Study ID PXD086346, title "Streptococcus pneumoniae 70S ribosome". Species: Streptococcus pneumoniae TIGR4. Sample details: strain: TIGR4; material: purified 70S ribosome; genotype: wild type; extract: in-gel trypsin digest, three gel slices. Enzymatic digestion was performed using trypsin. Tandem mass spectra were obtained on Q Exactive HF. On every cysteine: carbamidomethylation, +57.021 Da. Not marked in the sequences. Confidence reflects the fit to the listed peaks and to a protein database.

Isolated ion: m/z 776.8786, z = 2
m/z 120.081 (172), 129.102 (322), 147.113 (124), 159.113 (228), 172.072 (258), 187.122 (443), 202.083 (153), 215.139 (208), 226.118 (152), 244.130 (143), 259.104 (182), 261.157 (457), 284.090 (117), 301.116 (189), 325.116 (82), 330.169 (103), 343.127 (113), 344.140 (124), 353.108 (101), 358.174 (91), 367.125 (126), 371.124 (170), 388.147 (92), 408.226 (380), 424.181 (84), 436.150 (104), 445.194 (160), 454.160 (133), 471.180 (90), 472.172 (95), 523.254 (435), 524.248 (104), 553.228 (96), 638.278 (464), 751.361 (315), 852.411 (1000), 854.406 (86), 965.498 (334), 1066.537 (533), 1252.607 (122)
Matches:
1. VSNGETITLDDFNK | very high
Chemical formula: C66H105N17O26 | Error: +0.6 ppm | Share of listed intensity explained: 74% | From protein: Uncharacterized protein (SP_1145, A0A0H2UQ82) | Residues: 131-144 | Taxon: Streptococcus pneumoniae | Measured neutral mass: 1551.743 Da | Residues whose order the peaks leave open: V1-N3
Fragment assignments:
120.081	imm(F)
129.102	y(1)-H2O
147.113	y(1)
159.113	a(2)
172.072	internal NG
202.083	internal SN
215.139	internal TI
244.130	y(2)-NH3
259.104	internal SNG
261.157	y(2)
301.116	internal NGE
330.169	internal TLD
358.174	b(4)
388.147	internal SNGE
408.226	y(3)
445.194	internal TLDD
523.254	y(4)
638.278	y(5)
751.361	y(6)
852.411	y(7)
965.498	y(8)
1066.537	y(9)
1252.607	y(11)